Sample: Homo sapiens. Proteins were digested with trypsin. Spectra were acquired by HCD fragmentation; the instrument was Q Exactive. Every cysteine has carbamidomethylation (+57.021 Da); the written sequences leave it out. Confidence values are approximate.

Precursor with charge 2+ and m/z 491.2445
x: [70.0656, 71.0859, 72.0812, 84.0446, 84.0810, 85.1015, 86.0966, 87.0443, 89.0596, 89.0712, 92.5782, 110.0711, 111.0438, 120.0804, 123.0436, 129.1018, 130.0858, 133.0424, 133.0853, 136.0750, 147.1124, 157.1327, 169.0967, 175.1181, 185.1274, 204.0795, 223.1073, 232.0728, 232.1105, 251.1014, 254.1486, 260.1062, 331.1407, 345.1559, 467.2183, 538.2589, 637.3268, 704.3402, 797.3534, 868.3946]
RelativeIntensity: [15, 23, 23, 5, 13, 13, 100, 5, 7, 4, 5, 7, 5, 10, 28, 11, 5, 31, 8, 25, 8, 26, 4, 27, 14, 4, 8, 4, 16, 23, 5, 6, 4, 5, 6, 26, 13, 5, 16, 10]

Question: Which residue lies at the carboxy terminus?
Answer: Arginine, i.e. R.

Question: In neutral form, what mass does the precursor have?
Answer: 980.474 Da = 2 × (m/z − 1.00728).

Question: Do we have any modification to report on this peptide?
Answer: No, there is none to report.

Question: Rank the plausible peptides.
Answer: LACVAYER 99%

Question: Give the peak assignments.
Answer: imm(V) (72.0812); imm(E-H2O) (84.0446); imm(L/I) (86.0966); imm(C(cam)) (133.0424); imm(Y) (136.0750); a2 (157.1327); y1 (175.1181); b2 (185.1274); internal AC-CO (204.0795); internal AC (232.0728); internal CV-CO (232.1105); internal CV (260.1062); internal ACV (331.1407); b3 (345.1559); y3 (467.2183); y4 (538.2589); y5 (637.3268); y6 (797.3534); y7 (868.3946)

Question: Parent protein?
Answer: Clathrin heavy chain 2 (CLTCL1, P53675), residues 916 to 923 (not unique: other genes encoding it, 1).